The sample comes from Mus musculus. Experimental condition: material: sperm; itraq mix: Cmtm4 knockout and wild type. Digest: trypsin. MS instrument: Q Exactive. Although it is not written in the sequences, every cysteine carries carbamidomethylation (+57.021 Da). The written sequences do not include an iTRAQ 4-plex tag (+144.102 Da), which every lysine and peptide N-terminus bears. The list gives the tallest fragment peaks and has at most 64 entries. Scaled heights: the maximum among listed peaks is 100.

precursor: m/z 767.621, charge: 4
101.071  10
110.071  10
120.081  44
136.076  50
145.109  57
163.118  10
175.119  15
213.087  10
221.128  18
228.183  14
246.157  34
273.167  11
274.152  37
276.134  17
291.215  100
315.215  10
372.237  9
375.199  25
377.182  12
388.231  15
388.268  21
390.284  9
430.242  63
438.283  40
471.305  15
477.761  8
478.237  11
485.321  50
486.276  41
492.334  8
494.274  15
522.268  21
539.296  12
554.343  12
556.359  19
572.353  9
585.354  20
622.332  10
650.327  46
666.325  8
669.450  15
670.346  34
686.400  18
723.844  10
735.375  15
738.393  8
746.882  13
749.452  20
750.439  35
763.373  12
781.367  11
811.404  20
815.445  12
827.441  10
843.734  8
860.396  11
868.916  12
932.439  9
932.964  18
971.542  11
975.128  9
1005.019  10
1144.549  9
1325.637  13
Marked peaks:
291.22: y_1 +K
438.28: y_2 +F
585.35: y_3 +F
686.40: y_4 +T
815.45: y_5 +E
971.54: y_6 +R
486.28: y_6 2+
746.88: y_11 2+
811.40: y_12 2+ +E
868.92: y_13 2+ +D
1005.02: y_14 2+ +K
670.35: y_14 3+
274.15: b_1 +E
375.20: b_2 +T
522.27: b_3 +F
650.33: b_4 +Q
781.37: b_5 +M
666.33: b_8 2+ +YDK
723.84: b_9 2+ +D
860.40: b_12 2+ +ESG
477.76: y_6-NH3 2+
246.16: a_1
494.27: a_3
622.33: a_4
763.37: precursor-NH3 4+
276.13: internal-FQ
377.18: internal-TFQ
388.23: internal-DK
101.07: immonium Q
120.08: immonium F
136.08: immonium Y
145.11: intact tag
Candidate sequences:
#1 ETFQMYDKDESGYVDRETFFK (very strong, 99%)
Molecular formula: C130[13C]9H203N30[15N]3O43S | Theoretical neutral mass: 3066.4646 Da | Matched intensity: 61% | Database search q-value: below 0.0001 | Protein: EF-hand domain-containing protein 1 (Efhc1, Q9D9T8) | Order taken from the database: Y6-D7, S11-G12, Y13-D15